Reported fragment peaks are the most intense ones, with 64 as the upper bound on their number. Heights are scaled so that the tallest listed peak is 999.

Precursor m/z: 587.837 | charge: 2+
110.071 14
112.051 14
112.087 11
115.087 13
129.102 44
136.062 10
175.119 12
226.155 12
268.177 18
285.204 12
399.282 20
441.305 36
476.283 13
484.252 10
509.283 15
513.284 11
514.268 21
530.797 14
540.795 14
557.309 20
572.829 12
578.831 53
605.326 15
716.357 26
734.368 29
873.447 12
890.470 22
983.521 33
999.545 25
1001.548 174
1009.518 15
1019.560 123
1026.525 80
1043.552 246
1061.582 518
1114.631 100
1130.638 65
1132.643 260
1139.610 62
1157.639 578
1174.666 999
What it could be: {"KRREESTRL": 0.99}
Mods: none
Bonds covered: 4 of 8
Protein's organism: Homo sapiens
Measured neutral mass: 1173.659 Da
Residues the ladder does not order: K1-R2, S6-L9
Peak annotations: 112.087 imm R-17 | 268.177 b2-17 | 285.204 b2 | 441.305 b3 | 476.283 y4 | 513.284 b8-18^2 | 578.831 p-18^2 | 605.326 y5 | 716.357 y6-18 | 734.368 y6 | 873.447 y7-17 | 890.470 y7 | 1174.666 p

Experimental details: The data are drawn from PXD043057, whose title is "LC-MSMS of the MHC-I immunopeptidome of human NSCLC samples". The analysed material came from Homo sapiens. Conditions of this sample: material: lung tumor tissue; clinical group: non-small cell lung carcinoma; extract: MHC class I immunoprecipitation (W6/32), eluted peptides. The experiment did not involve protease digestion of the sample. The peptides were measured on orbitrap.